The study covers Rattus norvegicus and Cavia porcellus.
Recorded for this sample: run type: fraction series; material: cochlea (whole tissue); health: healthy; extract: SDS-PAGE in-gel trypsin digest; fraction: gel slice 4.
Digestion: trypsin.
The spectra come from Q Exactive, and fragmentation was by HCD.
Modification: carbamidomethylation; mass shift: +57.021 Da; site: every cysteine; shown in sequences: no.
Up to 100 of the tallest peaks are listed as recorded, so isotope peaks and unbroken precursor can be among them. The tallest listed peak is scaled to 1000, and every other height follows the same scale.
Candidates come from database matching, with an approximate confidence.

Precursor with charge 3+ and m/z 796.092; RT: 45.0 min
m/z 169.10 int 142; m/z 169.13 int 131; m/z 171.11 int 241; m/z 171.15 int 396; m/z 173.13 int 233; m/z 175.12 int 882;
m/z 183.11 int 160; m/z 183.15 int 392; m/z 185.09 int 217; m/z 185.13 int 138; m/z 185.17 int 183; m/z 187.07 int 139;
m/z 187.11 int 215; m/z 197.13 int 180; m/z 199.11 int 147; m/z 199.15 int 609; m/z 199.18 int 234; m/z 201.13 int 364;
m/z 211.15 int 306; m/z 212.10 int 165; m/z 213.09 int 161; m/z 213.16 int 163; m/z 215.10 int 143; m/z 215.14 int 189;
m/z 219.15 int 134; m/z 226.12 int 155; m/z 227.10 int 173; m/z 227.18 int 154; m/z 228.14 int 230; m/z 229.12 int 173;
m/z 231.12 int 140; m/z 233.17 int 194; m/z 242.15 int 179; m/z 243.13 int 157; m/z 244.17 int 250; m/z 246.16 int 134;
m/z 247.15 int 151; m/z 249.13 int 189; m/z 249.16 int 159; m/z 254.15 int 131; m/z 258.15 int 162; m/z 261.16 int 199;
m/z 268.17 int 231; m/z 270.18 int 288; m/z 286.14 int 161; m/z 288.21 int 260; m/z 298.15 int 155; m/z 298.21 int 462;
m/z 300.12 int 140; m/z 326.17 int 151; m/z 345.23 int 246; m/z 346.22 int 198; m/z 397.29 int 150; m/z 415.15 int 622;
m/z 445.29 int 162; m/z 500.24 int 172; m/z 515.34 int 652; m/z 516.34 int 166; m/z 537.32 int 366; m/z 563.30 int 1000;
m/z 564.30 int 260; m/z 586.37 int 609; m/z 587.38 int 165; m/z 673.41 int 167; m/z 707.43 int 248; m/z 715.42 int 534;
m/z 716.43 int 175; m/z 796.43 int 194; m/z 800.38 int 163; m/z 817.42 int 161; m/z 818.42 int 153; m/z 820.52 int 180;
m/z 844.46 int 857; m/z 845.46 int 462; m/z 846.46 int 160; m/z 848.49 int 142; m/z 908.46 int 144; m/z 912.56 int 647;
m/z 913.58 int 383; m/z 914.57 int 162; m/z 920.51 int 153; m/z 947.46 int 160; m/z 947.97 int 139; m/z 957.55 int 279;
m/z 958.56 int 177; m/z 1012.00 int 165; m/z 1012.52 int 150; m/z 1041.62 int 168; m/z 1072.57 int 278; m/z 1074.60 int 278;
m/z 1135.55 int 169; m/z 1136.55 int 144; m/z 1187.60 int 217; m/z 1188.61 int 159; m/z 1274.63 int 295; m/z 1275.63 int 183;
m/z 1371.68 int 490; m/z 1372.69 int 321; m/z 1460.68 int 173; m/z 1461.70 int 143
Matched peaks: 175.12 y1; 246.16 y2; 345.23 y3; 515.34 y5; 586.37 y6; 715.42 y7; 844.46 y8; 957.55 y9; 1072.57 y10; 1187.60 y11; 1274.63 y12; 1371.68 y13; 199.15 b2; 298.21 b3; 397.29 b4; 171.15 a2; 242.15 int(AGI); 270.18 int(GIV); 286.14 int(IDG); 300.12 int(PSD); 346.22 int(VVF); 415.15 int(PSDD); 445.29 int(VVVF); 516.34 y5 M+1; 587.38 y6 M+1; 716.43 y7 M+1; 845.46 y8 M+1; 846.46 y8 M+2; 958.56 y9 M+1; 1275.63 y12 M+1; 1372.69 y13 M+1
Top candidate: VVVVFIDGWPSDDIEEAGIVAR (very high)
Molecular formula: C109H168N26O34
Theoretical neutral mass: 2385.2216 Da
Matched intensity: 43%
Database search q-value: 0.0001
Precursor neutral mass: 2385.254 Da